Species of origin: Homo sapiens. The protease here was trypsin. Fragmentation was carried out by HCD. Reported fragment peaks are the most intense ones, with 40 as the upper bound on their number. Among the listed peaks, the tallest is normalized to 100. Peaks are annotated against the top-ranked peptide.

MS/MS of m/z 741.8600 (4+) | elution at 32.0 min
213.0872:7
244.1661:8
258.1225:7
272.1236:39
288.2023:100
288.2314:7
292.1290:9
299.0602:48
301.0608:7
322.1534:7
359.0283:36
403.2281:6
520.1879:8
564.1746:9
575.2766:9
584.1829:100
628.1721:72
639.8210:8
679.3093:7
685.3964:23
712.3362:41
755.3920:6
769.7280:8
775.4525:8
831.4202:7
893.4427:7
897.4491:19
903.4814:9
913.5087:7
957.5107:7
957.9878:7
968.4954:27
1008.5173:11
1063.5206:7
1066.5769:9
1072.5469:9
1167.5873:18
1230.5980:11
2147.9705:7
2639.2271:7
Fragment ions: y2 +LR 288.2023, y3 +D 403.2281, y5 +GD 575.2766, y6 +H 712.3362, y8 +GK 897.4491, y9 +A 968.4954, y11 +AQ 1167.5873, y14^2 +TLQ 755.3920, y16^2 +FE 893.4427, y17^2 +K 957.5107, y19^2 +Q[Deamidated]T 1072.5469, y20^3 +Y 769.7280, b3 +AEA 272.1236, y12-17^2 639.8210, y19-18^2 1063.5206, internal AW 258.1225
Proposed sequence: AEAEAWYQ[Deamidated]TKFETLQAQAGKHGDDLR
Assignment confidence: moderate, 80%
Not ruled out: AEAEAWYQTKFETLQAQAGKHGDDLR selected as M+1 (very weak, 10%); AEAEAWYQTKFETLQ[Deamidated]AQAGKHGDDLR (very weak, 10%)
From protein: Keratin, type II cytoskeletal 7 (KRT7, P08729)
Location: 277-302
Precursor neutral mass: 2963.411 Da